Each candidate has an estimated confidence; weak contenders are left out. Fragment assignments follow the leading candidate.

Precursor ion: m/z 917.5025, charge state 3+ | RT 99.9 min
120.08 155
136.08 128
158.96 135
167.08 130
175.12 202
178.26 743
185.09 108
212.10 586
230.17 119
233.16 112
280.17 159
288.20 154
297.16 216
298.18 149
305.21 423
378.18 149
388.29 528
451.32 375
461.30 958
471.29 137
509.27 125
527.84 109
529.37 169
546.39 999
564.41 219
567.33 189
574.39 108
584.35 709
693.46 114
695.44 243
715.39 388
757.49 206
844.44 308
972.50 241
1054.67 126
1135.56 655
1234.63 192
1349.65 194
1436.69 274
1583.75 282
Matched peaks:
175.12 y1 +R
288.20 y2 +L
584.35 y5 +PAQ
715.39 y6 +M
844.44 y7 +E
972.50 y8 +Q
1135.56 y9 +Y
1234.63 y10 +V
1349.65 y11 +D
1436.69 y12 +S
1583.75 y13 +F
546.39 b2 +LK(+304.21)
757.49 b4 +PN
471.29 b6^2 +PS
1054.67 b7 +L
527.84 b7^2
567.33 y5-NH3
529.37 b2-NH3
167.08 int. PS-H2O
185.09 int. PS
212.10 int. PN
280.17 int. PSL-H2O
297.16 int. PAQ
298.18 int. PSL
509.27 int. PNPSL
120.08 immonium F
136.08 immonium Y
305.21 intact tag
ID: LK(+304.21)PNPSLLFSDVYQEMPAQLR - almost certain
Molecular formula: C119[13C]7H201N29[15N]2O35S
Theoretical neutral mass: 2749.4798 Da
Intensity explained: 67%
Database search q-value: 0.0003
Protein match: 2-oxoisovalerate dehydrogenase subunit alpha, mitochondrial (Bckdha, P50136)
Protein positions: 398-418
Species: Mus musculus
Neutral mass: 2749.486 Da

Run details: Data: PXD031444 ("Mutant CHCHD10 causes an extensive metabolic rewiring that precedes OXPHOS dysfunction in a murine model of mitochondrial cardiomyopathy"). Source organism: Mus musculus. Conditions of this sample: material: heart. Protein cleavage by trypsin. The peptide ions were fragmented by HCD; the mass spectrometer was Orbitrap Fusion Lumos.